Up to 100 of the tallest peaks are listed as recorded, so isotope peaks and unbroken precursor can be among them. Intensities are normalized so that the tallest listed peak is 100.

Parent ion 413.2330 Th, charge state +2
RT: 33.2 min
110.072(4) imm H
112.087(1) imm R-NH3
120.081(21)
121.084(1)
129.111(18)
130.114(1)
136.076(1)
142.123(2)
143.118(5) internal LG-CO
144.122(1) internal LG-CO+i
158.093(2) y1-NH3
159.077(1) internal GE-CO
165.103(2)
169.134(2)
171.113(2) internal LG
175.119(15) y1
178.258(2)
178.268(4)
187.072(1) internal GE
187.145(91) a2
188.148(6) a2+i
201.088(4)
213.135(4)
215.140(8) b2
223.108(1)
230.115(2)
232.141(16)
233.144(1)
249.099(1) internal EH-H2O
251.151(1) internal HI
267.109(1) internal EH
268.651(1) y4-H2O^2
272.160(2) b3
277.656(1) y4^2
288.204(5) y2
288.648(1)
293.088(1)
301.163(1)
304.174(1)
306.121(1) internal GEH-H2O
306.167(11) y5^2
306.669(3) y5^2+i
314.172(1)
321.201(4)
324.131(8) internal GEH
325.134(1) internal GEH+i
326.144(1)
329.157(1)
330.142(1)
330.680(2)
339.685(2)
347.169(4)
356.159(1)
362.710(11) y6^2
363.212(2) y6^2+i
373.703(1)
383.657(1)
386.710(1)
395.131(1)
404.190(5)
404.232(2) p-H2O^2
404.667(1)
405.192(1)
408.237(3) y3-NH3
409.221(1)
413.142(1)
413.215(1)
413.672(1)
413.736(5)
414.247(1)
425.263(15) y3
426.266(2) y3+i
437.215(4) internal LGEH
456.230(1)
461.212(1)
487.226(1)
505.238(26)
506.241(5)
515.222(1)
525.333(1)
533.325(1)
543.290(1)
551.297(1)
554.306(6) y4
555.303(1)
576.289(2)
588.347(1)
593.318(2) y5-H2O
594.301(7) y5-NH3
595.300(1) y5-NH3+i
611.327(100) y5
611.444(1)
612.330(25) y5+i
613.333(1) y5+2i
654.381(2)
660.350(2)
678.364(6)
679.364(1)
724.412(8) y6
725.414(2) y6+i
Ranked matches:
1. TLGEHIR (almost certain, 99%)
Modified residues: none | Chemical formula: C35H60N12O11 | From protein: histidine kinase (RHE_CH01536, Q2K9Z7) | Precursor neutral mass: 824.451 Da | Order not fixed by the main ion series: none

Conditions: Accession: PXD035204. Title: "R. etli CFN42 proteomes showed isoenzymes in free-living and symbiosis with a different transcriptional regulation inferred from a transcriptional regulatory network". organism=Rhizobium etli CFN 42. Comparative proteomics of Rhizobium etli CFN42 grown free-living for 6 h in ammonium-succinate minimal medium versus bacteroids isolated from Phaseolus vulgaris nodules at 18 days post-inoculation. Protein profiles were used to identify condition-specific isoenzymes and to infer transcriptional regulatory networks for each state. Proteins were subjected to digestion with trypsin. Acquired on LTQ with HCD.